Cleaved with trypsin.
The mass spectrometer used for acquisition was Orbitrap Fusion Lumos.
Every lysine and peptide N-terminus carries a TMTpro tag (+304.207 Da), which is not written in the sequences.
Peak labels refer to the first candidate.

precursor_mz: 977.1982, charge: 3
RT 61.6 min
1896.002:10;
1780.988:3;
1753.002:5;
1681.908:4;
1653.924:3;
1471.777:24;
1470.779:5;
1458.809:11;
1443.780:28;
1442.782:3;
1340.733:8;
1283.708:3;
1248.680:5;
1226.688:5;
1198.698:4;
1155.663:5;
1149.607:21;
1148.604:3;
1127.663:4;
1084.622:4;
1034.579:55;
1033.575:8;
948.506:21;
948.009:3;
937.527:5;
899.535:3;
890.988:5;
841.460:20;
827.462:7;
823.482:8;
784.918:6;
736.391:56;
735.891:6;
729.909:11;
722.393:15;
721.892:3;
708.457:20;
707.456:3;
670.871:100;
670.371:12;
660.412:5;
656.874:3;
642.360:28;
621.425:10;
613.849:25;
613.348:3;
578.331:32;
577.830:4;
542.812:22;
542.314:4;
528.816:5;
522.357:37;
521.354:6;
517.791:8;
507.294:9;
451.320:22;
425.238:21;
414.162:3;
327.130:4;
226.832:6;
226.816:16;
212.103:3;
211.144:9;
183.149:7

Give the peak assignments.
451.320 y1 +K; 522.357 y2 +A; 621.425 y3 +V; 708.457 y4 +S; 823.482 y5 +D; 937.527 y6 +N; 1034.579 y7 +P; 517.791 y7++; 1149.607 y8 +D; 1248.680 y9 +V; 1458.809 y11 +PL; 729.909 y11++; 660.412 b4; 899.535 b7 +PAA; 507.294 b9++ +GG; 1084.622 b10 +A; 542.812 b10++; 1155.663 b11 +A; 578.331 b11++; 1226.688 b12 +A; 613.849 b12++; 1283.708 b13 +G; 642.360 b13++; 1340.733 b14 +G; 670.871 b14++; 1471.777 b15 +M; 736.391 b15++; 784.918 b16++ +P; 1681.908 b17 +L; 841.460 b17++; 1780.988 b18 +V; 890.988 b18++; 1896.002 b19 +D; 948.506 b19++; 1127.663 a11; 1198.698 a12; 1443.780 a15; 1653.924 a17; 183.149 int. PL-CO; 211.144 int. PL; 212.103 int. PN; 327.130 int. DPN; 414.162 int. PNDS; 425.238 int. PLVD

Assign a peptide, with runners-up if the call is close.
RGAAPAAGGAAAGGMPLVDPNDSVAK [99%]